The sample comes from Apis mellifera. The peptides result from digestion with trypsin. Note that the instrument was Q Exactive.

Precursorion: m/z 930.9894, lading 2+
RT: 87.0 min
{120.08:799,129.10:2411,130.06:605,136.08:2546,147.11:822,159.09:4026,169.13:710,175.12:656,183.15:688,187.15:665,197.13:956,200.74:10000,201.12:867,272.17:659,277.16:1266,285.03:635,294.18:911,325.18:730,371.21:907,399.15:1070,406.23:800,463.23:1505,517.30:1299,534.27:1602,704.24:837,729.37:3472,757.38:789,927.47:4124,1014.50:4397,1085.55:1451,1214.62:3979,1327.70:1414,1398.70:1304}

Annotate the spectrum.
147.11 = y1 | 517.30 = y5 | 729.37 = y7 | 927.47 = y9 | 1014.50 = y10 | 1214.62 = y12 | 1327.70 = y13 | 277.16 = b2 | 463.23 = b3 | 534.27 = b4 | 129.10 = y1-H2O | 201.12 = y2-NH3 | 399.15 = int(PDAD) | 136.08 = Y immonium | 159.09 = W immonium

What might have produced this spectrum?
YLWALSLSPTPDADIAK
Probability correct: 0.99

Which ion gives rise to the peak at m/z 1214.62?
At m/z 1214.62: y12, corresponding to the last 12 residues (SLSPTPDADIAK), charge 1+.